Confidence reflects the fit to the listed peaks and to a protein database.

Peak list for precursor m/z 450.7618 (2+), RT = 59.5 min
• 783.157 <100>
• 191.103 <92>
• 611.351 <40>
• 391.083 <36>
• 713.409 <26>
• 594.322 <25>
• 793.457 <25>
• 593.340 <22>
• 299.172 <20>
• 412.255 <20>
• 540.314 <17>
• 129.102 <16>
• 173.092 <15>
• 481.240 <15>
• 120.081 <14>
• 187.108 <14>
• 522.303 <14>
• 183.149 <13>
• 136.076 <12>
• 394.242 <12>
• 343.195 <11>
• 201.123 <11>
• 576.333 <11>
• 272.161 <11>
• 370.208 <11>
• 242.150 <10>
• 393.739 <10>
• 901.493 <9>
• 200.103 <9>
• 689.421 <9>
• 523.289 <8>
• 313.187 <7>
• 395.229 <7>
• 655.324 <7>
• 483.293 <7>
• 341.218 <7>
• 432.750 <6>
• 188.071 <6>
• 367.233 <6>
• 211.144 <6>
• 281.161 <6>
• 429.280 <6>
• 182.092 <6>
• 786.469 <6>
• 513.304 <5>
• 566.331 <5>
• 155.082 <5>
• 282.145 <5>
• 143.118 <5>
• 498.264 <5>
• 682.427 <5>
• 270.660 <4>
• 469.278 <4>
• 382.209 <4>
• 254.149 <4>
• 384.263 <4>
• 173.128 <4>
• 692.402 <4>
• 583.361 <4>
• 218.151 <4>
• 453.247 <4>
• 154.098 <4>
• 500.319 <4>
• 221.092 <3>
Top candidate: QAVLQAVTA (confident)
PTMs: none
Calculated monoisotopic mass: 899.5076 Da
Mass error: +1.6 ppm
Protein match: Polypyrimidine tract-binding protein 2 (PTBP2, Q9UKA9)
Location: 147-155
Organism: Homo sapiens
Order not shown by the fragments: Q1-A2, T8-A9
Assigned peaks: {"191.103": "y2", "611.351": "b6", "594.322": "b6-17", "793.457": "b8-18", "593.340": "b6-18", "299.172": "b3", "412.255": "b4", "540.314": "b5", "173.092": "y2-18", "522.303": "b5-18", "394.242": "b4-18", "343.195": "y4-18", "201.123": "int. VT", "272.161": "y3-18", "242.150": "int. LQ", "200.103": "b2", "523.289": "b5-17", "313.187": "int. LQA", "395.229": "b4-17", "341.218": "int. VLQ", "281.161": "b3-18", "182.092": "b2-18", "282.145": "b3-17", "384.263": "a4", "173.128": "int. VT-28", "583.361": "a6"}

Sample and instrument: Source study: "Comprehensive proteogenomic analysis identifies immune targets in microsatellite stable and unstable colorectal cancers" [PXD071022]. The sample originates from Homo sapiens. Sample conditions: material: primary tumor tissue (colon); clinical group: colorectal adenocarcinoma; extract: HLA class I peptides (W6/32 immunoprecipitation). The peptides went into the measurement without being digested by a protease. Run on Orbitrap Ascend.